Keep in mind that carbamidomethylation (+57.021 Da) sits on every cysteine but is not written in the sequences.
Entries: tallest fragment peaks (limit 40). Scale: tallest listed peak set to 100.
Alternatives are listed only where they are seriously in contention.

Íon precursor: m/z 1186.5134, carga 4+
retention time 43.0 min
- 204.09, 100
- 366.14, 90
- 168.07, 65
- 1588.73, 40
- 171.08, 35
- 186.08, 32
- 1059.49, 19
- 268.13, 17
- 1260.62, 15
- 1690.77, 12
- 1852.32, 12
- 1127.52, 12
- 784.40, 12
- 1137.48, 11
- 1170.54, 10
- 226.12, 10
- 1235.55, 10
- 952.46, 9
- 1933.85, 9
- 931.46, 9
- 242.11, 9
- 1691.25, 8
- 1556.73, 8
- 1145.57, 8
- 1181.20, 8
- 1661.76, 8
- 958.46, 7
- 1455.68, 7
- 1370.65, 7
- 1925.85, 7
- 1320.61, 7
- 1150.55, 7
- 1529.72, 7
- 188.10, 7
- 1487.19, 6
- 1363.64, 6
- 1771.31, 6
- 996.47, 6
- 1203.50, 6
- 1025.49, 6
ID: none found
Observed mass: 4742.024 Da

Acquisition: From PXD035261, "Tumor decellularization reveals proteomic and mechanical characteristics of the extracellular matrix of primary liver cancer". organism=Homo sapiens. The protein sample was treated with trypsin for digestion. How were the spectra acquired? On Orbitrap Fusion Lumos, using HCD.